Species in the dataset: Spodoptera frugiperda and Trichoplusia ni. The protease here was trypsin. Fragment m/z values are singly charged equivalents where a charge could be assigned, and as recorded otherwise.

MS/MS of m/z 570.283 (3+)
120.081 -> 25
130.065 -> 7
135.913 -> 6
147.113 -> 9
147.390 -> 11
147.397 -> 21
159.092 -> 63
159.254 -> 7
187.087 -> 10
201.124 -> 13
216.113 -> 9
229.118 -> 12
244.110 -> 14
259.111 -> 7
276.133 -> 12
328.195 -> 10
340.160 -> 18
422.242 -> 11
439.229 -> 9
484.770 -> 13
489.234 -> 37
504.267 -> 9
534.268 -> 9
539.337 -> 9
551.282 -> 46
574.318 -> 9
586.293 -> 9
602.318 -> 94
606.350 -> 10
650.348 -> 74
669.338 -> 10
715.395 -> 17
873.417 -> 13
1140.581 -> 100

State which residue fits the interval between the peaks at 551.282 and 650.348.
That is a gap of 99.066, so it matches valine (V) (residue mass 99.068).

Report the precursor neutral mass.
1707.827 Da, calculated as (m/z − 1.00728) × 3.

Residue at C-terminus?
Lysine (K)

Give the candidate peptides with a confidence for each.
{"VPNQFTEGWVEFQK": "99%"}

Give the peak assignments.
- imm(F), 120.081
- y(1), 147.113
- imm(W), 159.092
- int PNQ, 340.160
- y(3), 422.242
- b(4), 439.229
- y(4), 551.282
- b(5), 586.293
- y(5), 650.348
- b(6)-H2O, 669.338
- b(8), 873.417

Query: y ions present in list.
y1, y3, y4 and y5.

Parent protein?
Activator of basal transcription 1 (SFRICE_000139, A0A2H1W8Q7, Spodoptera frugiperda), residues 87 to 100 (other genes whose proteins hold it: 1).